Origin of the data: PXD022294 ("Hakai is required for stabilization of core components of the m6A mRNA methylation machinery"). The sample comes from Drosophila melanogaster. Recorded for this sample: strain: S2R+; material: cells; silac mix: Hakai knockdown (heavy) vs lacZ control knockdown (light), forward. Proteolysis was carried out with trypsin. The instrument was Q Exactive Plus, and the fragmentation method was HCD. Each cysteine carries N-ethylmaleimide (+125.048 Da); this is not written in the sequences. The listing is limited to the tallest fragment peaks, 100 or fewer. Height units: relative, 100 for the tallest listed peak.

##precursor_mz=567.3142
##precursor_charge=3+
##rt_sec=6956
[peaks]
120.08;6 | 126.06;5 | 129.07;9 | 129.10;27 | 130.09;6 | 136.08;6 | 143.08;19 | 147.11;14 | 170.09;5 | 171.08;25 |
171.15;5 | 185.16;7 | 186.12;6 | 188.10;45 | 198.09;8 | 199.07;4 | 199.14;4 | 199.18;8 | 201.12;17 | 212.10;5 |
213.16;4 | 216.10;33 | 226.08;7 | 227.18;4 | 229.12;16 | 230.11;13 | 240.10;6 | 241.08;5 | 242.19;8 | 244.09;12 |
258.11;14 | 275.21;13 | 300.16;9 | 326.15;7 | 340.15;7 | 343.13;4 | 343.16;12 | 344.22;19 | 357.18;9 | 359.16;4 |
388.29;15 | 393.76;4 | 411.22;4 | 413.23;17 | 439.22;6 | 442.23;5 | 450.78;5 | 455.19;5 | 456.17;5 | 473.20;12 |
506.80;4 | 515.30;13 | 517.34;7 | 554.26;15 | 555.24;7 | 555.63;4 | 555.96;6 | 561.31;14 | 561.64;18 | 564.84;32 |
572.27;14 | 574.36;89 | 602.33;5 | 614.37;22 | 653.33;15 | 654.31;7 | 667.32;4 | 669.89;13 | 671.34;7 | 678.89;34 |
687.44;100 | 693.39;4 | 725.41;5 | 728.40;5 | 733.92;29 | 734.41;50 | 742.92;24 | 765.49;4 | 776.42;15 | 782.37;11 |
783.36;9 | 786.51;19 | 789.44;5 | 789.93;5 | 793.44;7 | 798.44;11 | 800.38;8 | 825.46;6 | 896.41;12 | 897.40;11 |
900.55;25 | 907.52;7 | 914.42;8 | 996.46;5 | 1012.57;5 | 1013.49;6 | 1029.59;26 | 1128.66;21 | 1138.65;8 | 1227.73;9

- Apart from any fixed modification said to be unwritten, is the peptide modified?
  Nope.

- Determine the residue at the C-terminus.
  Lysine, i.e. K.

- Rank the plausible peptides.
  NTQEVVENVIGELKK (confidence 99%)

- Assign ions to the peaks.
  687.44 y6
574.36 y5
734.41 y13-NH3++
188.10 a2
678.89 y12++
216.10 b2
564.84 y10++
733.92 y13-H2O++
129.10 y1-H2O
1029.59 y9
900.55 y8
742.92 y13++
614.37 y11++
1128.66 y10
786.51 y7
344.22 y6++
561.64 precursor-NH3+++
201.12 int(EV-CO)
229.12 int(EV)
653.33 b6-H2O
388.29 y3
554.26 b5-H2O
258.11 int(QE)
561.31 precursor-H2O+++
147.11 y1
572.27 b5
230.11 int(TQ)
669.89 y12-H2O++
275.21 y2
515.30 y9++
343.16 int(VEN)
473.20 b4
244.09 int(EN)
896.41 b8-H2O
782.37 b7-H2O
897.40 b8-NH3
300.16 int(IGE)
1227.73 y11
357.18 int(QEV)
783.36 b7-NH3
198.09 b2-H2O
242.19 int(LK)
800.38 b7
914.42 b8
226.08 int(EN-H2O)
671.34 b6
654.31 b6-NH3
326.15 b3-H2O
793.44 y14++
555.24 b5-NH3
517.34 y4
185.16 int(VI-CO)
130.09 y1-NH3
1013.49 b9
240.10 int(QE-H2O)
171.15 int(VV-CO)
450.78 y8++
455.19 b4-H2O
212.10 int(TQ-H2O)
1012.57 y9-NH3
996.46 b9-NH3
456.17 b4-NH3
442.23 int(VVEN)
393.76 y7++
213.16 int(VI)
199.14 int(VV)
199.07 b2-NH3
359.16 int(TQE)